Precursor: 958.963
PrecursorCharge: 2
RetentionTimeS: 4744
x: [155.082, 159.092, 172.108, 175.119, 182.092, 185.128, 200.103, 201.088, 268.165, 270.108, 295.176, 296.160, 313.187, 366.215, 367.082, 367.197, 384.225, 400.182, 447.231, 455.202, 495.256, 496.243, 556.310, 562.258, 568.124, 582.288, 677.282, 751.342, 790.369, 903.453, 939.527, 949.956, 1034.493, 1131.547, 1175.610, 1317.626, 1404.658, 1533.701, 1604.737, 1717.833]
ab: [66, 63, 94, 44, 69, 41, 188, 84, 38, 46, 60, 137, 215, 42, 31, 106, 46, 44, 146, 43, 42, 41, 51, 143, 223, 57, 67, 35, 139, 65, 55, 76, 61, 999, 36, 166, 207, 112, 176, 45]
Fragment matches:
- imm(W), 159.092
- a2, 172.108
- y1, 175.119
- b2-H2O, 182.092
- int. AI, 185.128
- b2, 200.103
- int. AE, 201.088
- b3-H2O, 295.176
- b3-NH3, 296.160
- b3, 313.187
- b4-H2O, 366.215
- b4-NH3, 367.197
- b4, 384.225
- y4, 447.231
- b5-H2O, 495.256
- b5-NH3, 496.243
- y5, 562.258
- b6-H2O, 582.288
- y6, 677.282
- y7, 790.369
- y8, 903.453
- precursor-H2O^2+, 949.956
- y9, 1034.493
- y10, 1131.547
- y11, 1317.626
- y12, 1404.658
- y13, 1533.701
- y14, 1604.737
- y15, 1717.833
ID: QAIAESWPMILDDSNAR, near certain
Elemental formula: C82H129N23O28S
Share of listed intensity explained: 85%
Bonds covered: 13 of 16

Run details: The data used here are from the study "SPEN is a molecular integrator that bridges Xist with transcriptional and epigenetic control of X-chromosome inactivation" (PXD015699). Sample species: Mus musculus. Sample details: material: nuclear extract; extract: GFP-trap immunoprecipitate. Digestion protease: trypsin. Fragmentation by HCD; spectra measured on Q Exactive HF-X.